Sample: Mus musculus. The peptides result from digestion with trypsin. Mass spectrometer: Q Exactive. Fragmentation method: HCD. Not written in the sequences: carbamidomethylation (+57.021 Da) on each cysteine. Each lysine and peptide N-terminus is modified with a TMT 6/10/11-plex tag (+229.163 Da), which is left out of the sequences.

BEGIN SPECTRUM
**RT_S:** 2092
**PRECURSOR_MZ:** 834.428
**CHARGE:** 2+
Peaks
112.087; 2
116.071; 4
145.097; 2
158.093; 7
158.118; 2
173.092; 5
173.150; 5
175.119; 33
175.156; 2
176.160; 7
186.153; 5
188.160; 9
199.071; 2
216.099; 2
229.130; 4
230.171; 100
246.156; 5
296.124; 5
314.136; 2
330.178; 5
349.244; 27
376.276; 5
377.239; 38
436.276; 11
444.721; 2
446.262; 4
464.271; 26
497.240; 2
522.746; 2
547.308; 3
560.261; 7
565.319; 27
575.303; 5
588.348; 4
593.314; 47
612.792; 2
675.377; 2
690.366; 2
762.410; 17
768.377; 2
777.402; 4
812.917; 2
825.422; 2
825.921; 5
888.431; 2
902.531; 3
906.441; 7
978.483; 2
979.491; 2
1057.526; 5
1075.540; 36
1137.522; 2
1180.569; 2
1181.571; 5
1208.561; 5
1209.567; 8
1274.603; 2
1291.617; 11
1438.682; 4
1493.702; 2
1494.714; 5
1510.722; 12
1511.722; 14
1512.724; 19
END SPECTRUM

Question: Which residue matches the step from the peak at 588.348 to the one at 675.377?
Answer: The gap amounts to 87.029; the matching residue is serine (S) at residue mass 87.032.

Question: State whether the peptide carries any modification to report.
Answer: None to report.

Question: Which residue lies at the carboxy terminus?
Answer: Arginine, symbol R.

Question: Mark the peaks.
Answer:
| m/z | ion |
|---|---|
| 230.17 | tag ion |
| 593.31 | b_3 |
| 377.24 | b_1 |
| 1075.54 | y_11 |
| 175.12 | y_1 |
| 565.32 | a_3 |
| 349.24 | a_1 |
| 464.27 | b_2 |
| 762.41 | y_8 |
| 1291.62 | y_13 |
| 436.28 | a_2 |
| 158.09 | y_1-NH3 |
| 906.44 | b_6 |
| 575.30 | b_3-H2O |
| 296.12 | int. SEP-H2O |
| 1208.56 | b_10 |
| 825.92 | prec-NH3^2 |
| 330.18 | y_3-NH3 |
| 246.16 | y_2 |
| 173.09 | int. TA |
| 1057.53 | y_11-H2O |
| 446.26 | b_2-H2O |
| 588.35 | y_6 |
| 777.40 | b_5 |
| 229.13 | y_2-NH3 |
| 825.42 | prec-H2O^2 |
| 979.49 | y_10 M+1 |
| 1137.52 | b_9 |
| 978.48 | y_10 |
| 314.14 | int. SEP |
| 690.37 | b_4 |
| 1180.57 | a_10 |
| 112.09 | immonium R-NH3 |
| 675.38 | y_7 |
| 216.10 | int. SGA |
| 888.43 | b_6-H2O |
| 145.10 | int. TA-CO |

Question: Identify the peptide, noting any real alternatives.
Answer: FSEPSESSGAITAR
Estimated confidence: 0.99

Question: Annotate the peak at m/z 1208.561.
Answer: That peak, m/z 1208.561, is b_10: the first 10 residues (FSEPSESSGA), charge 1+.

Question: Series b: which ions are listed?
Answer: b1, b2, b3, b4, b5, b6, b9 and b10.

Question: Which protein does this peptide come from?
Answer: Titin (Ttn, A2ASS6), residues 26475 to 26488.